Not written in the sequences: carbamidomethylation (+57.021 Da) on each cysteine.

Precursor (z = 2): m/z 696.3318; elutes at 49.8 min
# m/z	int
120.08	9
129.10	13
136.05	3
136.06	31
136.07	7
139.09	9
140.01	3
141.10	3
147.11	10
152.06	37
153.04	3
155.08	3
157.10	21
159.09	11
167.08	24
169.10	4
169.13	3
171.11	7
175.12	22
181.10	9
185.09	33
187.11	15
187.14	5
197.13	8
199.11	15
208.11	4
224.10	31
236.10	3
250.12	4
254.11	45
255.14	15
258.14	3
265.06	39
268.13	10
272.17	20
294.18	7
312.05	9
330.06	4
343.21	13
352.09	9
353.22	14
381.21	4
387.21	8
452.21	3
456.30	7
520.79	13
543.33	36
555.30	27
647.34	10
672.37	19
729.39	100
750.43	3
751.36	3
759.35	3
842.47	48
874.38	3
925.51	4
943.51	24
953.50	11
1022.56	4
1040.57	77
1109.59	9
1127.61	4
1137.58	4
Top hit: SPS[Phospho]PTLGESLAPR (low, 60%); else S[Phospho]PSPTLGESLAPR (very low, 35%)
These differ only in where the modification sits.
Protein: Pleckstrin homology-like domain family B member 1 (Phldb1, Q6PDH0)
Residues: 520-532
Protein's organism: Mus musculus
Assignments, taking the likeliest candidate: y1 175.12 | y2 272.17 | y3 343.21 | y4 456.30 | y5 543.33 | y6 672.37 | y7 729.39 | y8 842.47 | y9 943.51 | y10 1040.57 | y10++ 520.79 | b2 185.09 | b3 352.09 | y2-NH3 255.14 | y9-H2O 925.51 | y10-H2O 1022.56 | y11-H3PO4 1109.59 | y11-H3PO4++ 555.30 | b2-H2O 167.08 | b3-H3PO4 254.11 | b5-H3PO4 452.21 | b8-H3PO4 751.36 | a2 157.10 | p-H3PO4++ 647.34 | int. AP-CO 141.10 | int. AP 169.10 | int. LG 171.11 | int. PT-H2O 181.10 | int. PT 199.11 | int. PS[Phospho] 265.06

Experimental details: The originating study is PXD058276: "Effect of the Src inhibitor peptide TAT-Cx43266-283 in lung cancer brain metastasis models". Species of origin: Mus musculus. The study tests whether the Src inhibitor peptide TAT-Cx43266-283 acts against lung cancer brain metastasis, using cancer stem cells from the murine LLC lung cancer line in vitro and as intracranial implants in immunocompetent mice. Phosphoproteomics of cells or brain tumour tissue was used to find signalling pathways changed by the peptide. Recorded for this sample: extract: phosphopeptides (titanium dioxide enrichment). The digest was prepared with trypsin. For these measurements the instrument was Q Exactive.